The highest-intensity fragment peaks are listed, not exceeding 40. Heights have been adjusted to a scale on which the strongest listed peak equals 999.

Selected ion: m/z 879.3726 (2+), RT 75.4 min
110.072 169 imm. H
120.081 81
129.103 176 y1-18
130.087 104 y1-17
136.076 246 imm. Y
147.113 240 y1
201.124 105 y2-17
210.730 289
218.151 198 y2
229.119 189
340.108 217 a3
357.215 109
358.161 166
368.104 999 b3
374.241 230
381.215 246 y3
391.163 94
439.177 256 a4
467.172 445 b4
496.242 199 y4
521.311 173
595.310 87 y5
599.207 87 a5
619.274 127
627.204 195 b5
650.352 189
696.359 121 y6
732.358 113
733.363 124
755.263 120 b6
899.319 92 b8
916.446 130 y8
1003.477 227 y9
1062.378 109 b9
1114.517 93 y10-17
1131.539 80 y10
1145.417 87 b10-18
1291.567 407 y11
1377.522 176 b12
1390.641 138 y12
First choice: C(pyrocam)SHVC(cam)QSGYTVDYAK [favoured, 70%]

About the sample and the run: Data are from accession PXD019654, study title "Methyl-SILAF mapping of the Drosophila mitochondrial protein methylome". Taxon: Drosophila melanogaster. Digest: trypsin. How were the ions fragmented? By HCD.